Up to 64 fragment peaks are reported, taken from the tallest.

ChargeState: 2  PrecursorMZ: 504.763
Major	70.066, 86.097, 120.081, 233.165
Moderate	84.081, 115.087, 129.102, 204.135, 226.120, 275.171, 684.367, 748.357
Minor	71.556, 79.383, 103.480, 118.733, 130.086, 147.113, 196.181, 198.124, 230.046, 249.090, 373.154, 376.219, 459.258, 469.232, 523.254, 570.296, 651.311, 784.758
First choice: FIPQM(ox)TAGK (confident, 99%)
Formula: C45H73N11O13S
Calculated mass: 1007.5110 Da
Intensity explained: 94%
Backbone bonds with an ion: 7 of 8
Protein: Long-chain specific acyl-CoA dehydrogenase, mitochondrial (Acadl, P51174)
Protein positions: 157-165
Protein's organism: Mus musculus
Observed mass: 1007.511 Da
Residues whose order the peaks leave open: F1-I2
Labelled peaks:
147.113,y1 +K
204.135,y2 +G
275.171,y3 +A
376.219,y4 +T
523.254,y5 +M(ox)
651.311,y6 +Q
748.357,y7 +P
129.102,y1-H2O
130.086,y1-NH3
459.258,y5-CH4SO
684.367,y7-CH4SO
233.165,a2
198.124,internal PQ-CO
226.120,internal PQ
249.090,internal M(ox)T
373.154,internal PQM(ox)
70.066,Imm-P
84.081,Imm-K-NH3
86.097,Imm-L/I
120.081,Imm-F

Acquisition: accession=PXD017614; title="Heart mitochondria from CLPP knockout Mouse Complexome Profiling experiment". Source organism: Mus musculus. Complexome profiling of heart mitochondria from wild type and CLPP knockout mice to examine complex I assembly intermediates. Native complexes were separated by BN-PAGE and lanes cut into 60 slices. The sample: material: heart mitochondria; extract: digitonin, BN-PAGE gel slices. Cleavage enzyme: trypsin. Recorded on Q Exactive. Note that fragments of known charge are reported as if singly charged.